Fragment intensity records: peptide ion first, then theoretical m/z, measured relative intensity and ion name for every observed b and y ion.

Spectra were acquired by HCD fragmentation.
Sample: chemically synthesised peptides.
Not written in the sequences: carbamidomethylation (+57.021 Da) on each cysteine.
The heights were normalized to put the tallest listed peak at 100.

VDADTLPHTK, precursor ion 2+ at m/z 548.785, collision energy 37
147.113	6	y1
215.103	50	b2
248.160	13	y2
286.140	4	b3
348.706	1	y6^2
385.219	13	y3
401.167	2	b4
406.219	1	y7^2
482.272	100	y4
502.214	1	b5
595.356	7	y5
696.404	16	y6
811.431	16	y7
882.468	20	y8
997.495	19	y9

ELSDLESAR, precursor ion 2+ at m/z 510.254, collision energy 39
175.119	36	y1
243.134	17	b2
246.156	10	y2
288.161	3	y5^2
330.166	3	b3
333.188	68	y3
445.193	10	b4
462.231	76	y4
575.315	95	y5
690.342	39	y6
777.374	100	y7
890.458	3	y8

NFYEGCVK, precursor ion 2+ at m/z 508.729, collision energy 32
147.113	18	y1
246.181	15	y2
262.119	16	b2
378.173	1	y6^2
406.212	10	y3
425.182	11	b3
451.707	1	y7^2
463.233	51	y4
592.276	56	y5
755.339	100	y6
902.408	6	y7

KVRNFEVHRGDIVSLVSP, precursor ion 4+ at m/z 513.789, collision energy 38
116.071	100	y1
203.103	47	y2
228.171	1	b2
384.272	2	b3
387.716	2	b6^2
437.251	2	b7^2
446.906	20	b11^3
469.925	2	y13^3
484.600	5	b12^3
505.780	2	b8^2
517.623	2	b13^3
546.634	6	b14^3
556.962	1	y15^3
583.831	3	b9^2
669.855	49	b11^2
704.383	3	y13^2
726.397	20	b12^2
774.426	4	b6
775.931	16	b13^2
819.447	34	b14^2
875.989	17	b15^2

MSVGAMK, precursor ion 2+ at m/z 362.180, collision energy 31
147.113	25	y1
219.080	18	b2
253.144	1	y5^2
278.153	48	y2
318.148	1	b3
349.190	14	y3
375.170	1	b4
406.212	72	y4
446.207	4	b5
505.280	43	y5
592.312	100	y6

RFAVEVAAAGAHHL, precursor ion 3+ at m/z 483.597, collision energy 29
132.102	5	y1
237.645	1	b4^2
239.132	1	y4^2
267.643	8	y5^2
269.161	21	y2
302.166	7	b5^2
303.161	20	y6^2
338.680	16	y7^2
351.700	17	b6^2
374.198	11	y8^2
375.214	4	b3
387.219	26	b7^2
406.220	12	y3
422.737	6	b8^2
423.733	2	y9^2
458.256	1	b9^2
474.282	16	b4
477.257	7	y4
488.254	1	y10^2
534.278	50	y5
590.815	2	b12^2
603.325	100	b5
605.315	54	y6
659.344	3	b13^2
676.353	44	y7
702.393	65	b6
747.390	29	y8
773.430	39	b7
844.468	17	b8
846.458	4	y9
915.505	1	b9
975.501	1	y10

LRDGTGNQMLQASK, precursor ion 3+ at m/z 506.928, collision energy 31
147.113	16	y1
234.145	21	y2
270.192	6	b2
273.666	2	y5^2
305.182	32	y3
339.186	1	y6^2
357.680	19	b7^2
421.709	19	b8^2
433.241	34	y4
442.241	4	b4
487.230	4	b9^2
543.289	16	b5
546.325	100	y5
600.310	36	b6
677.365	55	y6
714.353	38	b7
805.424	7	y7
842.411	28	b8
973.452	9	b9

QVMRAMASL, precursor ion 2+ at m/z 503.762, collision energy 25
132.102	69	y1
219.134	100	y2
228.134	17	b2
290.171	16	y3
359.175	8	b3
359.180	8	b6^2
394.699	13	b7^2
438.215	18	b8^2
586.313	4	b5
648.350	6	y6
717.353	24	b6
779.390	80	y7
788.391	53	b7
875.423	32	b8
878.459	7	y8

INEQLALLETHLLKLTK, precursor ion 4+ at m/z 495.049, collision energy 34
147.113	23	y1
228.134	30	b2
248.160	32	y2
357.177	24	b3
361.245	18	y3
399.252	3	y10^3
426.787	24	y7^2
436.947	2	y11^3
477.311	40	y8^2
485.235	77	b4
489.340	18	y4
541.832	46	y9^2
598.374	100	y10^2
602.424	26	y5
654.916	88	y11^2
669.357	17	b6
690.435	40	y12^2
715.508	27	y6
746.977	10	y13^2
782.441	4	b7
811.006	3	y14^2
852.567	22	y7
953.614	21	y8
1082.657	20	y9
1195.741	6	y10
1308.825	2	y11

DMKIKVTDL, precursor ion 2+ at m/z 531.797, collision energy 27
132.102	66	y1
247.075	12	b2
247.129	32	y2
348.177	13	y3
408.763	35	y7^2
466.250	78	b8^2
474.283	100	y8^2
488.254	23	b4
575.340	43	y5
688.424	75	y6
715.417	18	b6
816.519	61	y7
931.492	37	b8

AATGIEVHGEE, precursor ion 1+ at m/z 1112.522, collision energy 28
301.151	3	b4
414.235	7	b5
471.183	100	y4
543.277	17	b6
570.252	32	y5
642.346	18	b7
699.294	15	y6
779.405	58	b8
812.378	3	y7
836.426	19	b9
869.400	10	y8
965.469	29	b10
970.448	13	y9

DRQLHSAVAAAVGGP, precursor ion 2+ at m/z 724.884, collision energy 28
116.071	10	y1
173.092	9	y2
230.114	8	y3
272.135	1	b2
329.182	8	y4
400.219	4	y5
404.707	4	b7^2
454.241	9	b8^2
471.256	3	y6
489.759	21	b9^2
513.278	2	b4
525.278	62	b10^2
542.293	3	y7
560.797	100	b11^2
589.320	1	y13^2
610.331	28	b12^2
638.841	26	b13^2
641.362	1	y8
650.337	6	b5
667.352	22	b14^2
712.399	1	y9
737.369	2	b6
799.431	1	y10
808.406	3	b7
907.474	7	b8
936.490	1	y11
978.512	5	b9
1049.549	6	b10
1120.586	11	b11
1219.654	6	b12
1276.676	4	b13
1333.697	2	b14

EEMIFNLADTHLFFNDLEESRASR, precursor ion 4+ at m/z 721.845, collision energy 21
175.119	1	y1
259.092	10	b2
390.133	6	b3
474.249	4	y8^2
503.217	2	b4
607.967	3	y15^3
646.310	5	y16^3
662.318	3	y11^2
669.989	13	y17^3
705.364	1	y6
707.684	13	y18^3
745.698	33	y19^3
792.394	1	y13^2
794.721	100	y20^3
832.415	16	y21^3
876.095	16	y22^3
877.412	2	b7
911.448	1	y15^2
947.490	2	y8

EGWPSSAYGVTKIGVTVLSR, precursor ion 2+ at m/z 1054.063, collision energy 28
175.119	3	y1
262.151	2	y2
373.151	3	b3
575.351	3	y5
731.441	16	y7
775.949	3	y15^2
844.525	9	y8
867.991	100	y17^2
961.031	13	y18^2
972.620	7	y9
989.541	13	y19^2
1034.458	3	b10
1073.668	22	y10
1229.758	22	y12
1263.600	2	b12
1376.684	3	b13
1392.821	10	y13
1463.858	3	y14